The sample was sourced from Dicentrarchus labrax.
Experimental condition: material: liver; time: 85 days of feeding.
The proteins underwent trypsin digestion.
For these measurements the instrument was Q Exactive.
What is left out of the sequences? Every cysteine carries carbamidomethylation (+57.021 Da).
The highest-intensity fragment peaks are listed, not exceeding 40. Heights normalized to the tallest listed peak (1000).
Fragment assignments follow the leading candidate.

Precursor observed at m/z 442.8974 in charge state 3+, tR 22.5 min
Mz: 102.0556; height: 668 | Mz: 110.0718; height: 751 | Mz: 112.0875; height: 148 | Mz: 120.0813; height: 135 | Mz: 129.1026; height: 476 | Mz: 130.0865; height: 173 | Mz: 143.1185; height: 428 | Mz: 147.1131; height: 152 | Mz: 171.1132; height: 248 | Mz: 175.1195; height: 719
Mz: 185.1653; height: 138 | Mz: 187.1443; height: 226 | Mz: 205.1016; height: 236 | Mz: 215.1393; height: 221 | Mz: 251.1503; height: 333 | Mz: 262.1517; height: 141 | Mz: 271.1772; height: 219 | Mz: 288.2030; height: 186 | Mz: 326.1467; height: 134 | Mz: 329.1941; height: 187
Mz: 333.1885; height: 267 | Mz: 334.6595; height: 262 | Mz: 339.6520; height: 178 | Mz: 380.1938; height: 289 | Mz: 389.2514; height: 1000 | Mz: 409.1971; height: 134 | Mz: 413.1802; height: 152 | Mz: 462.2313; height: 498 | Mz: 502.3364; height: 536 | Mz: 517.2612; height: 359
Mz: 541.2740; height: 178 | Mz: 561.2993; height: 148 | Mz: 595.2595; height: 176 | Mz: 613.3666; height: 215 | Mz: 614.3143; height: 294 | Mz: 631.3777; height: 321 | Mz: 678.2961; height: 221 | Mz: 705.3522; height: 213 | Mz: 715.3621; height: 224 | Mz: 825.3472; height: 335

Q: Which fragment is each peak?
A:
y1: 175.12
y2: 288.20
y3: 389.25
y4: 502.34
y5: 631.38
y9++: 517.26
b3: 409.20
b3++: 205.10
b5: 595.26
b7: 825.35
b7++: 413.18
y2-NH3: 271.18
y5-H2O: 613.37
b6-H2O: 678.30
b6-H2O++: 339.65
IT-CO internal: 187.14
IT internal: 215.14
imm(E): 102.06
imm(H): 110.07
imm(R-NH3): 112.09

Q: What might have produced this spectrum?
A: {"HRDEGTEITLR": "very high"}

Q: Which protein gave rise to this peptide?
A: Vitamin K-dependent protein C (proca, A0A8P4KGN8), residues 253 to 263.

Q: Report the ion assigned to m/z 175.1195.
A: Identity of m/z 175.1195: y1 - the last residue (R), charge 1+.

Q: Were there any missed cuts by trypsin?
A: Uncut after R2; total 1.

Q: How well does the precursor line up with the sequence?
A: Calculated m/z 442.8969 implies an error of +1.2 ppm.